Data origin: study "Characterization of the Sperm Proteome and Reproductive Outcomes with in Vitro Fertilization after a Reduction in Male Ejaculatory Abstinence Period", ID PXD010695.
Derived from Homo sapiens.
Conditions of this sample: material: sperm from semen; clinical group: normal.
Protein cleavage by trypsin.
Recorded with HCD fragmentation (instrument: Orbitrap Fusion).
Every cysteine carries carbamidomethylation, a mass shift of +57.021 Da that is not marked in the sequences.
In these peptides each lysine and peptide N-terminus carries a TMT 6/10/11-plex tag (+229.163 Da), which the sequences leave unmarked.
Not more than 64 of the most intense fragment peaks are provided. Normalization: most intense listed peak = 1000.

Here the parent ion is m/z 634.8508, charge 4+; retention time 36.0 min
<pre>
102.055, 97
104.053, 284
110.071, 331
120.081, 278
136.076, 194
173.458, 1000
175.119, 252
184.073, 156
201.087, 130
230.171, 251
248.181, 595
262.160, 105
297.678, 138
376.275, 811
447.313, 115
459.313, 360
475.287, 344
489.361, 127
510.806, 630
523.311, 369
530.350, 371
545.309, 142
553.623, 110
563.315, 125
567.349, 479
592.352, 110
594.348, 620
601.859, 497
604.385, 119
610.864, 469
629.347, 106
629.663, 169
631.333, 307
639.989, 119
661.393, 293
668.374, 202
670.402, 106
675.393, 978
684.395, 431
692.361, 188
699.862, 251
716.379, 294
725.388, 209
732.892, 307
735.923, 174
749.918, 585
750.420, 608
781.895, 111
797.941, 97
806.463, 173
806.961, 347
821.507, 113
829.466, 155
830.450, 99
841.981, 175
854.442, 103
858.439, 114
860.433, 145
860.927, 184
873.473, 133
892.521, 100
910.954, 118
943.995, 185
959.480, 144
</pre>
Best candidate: LLVEHQAISFMLAEMAM[Oxidation]K - very high
Mods: oxidation on M17
Formula: C108[13C]8H192N24[15N]2O30S3
Error: +2.8 ppm
Share of listed intensity explained: 59%
Cleavages seen: 13 of 17
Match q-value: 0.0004
Neutral mass: 2535.374 Da
What each peak is:
<pre>
102.055, 97 E immonium
104.053, 284 M immonium
110.071, 331 H immonium
120.081, 278 F immonium
136.076, 194 unassigned
173.458, 1000 unassigned
175.119, 252 unassigned
184.073, 156 unassigned
201.087, 130 internal-AE
230.171, 251 whole tag
248.181, 595 unassigned
262.160, 105 y2++
297.678, 138 y3++
376.275, 811 y1
447.313, 115 unassigned
459.313, 360 y2-CH4SO
475.287, 344 b6++
489.361, 127 unassigned
510.806, 630 b7++
523.311, 369 y2
530.350, 371 y3-CH4SO
545.309, 142 unassigned
553.623, 110 unassigned
563.315, 125 unassigned
567.349, 479 b8++
592.352, 110 unassigned
594.348, 620 y3
601.859, 497 b9-H2O++
604.385, 119 unassigned
610.864, 469 b9++
629.347, 106 unassigned
629.663, 169 unassigned
631.333, 307 unassigned
639.989, 119 unassigned
661.393, 293 y4-CH4SO
668.374, 202 unassigned
670.402, 106 unassigned
675.393, 978 b10-H2O++
684.395, 431 b10++
692.361, 188 unassigned
699.862, 251 unassigned
716.379, 294 unassigned
725.388, 209 y4
732.892, 307 unassigned
735.923, 174 unassigned
749.918, 585 b11++
750.420, 608 b11++ 13C
781.895, 111 unassigned
797.941, 97 b12-NH3++
806.463, 173 b12++
806.961, 347 unassigned
821.507, 113 b5
829.466, 155 unassigned
830.450, 99 unassigned
841.981, 175 b13++
854.442, 103 unassigned
858.439, 114 y13++
860.433, 145 unassigned
860.927, 184 unassigned
873.473, 133 unassigned
892.521, 100 unassigned
910.954, 118 unassigned
943.995, 185 unassigned
959.480, 144 unassigned
</pre>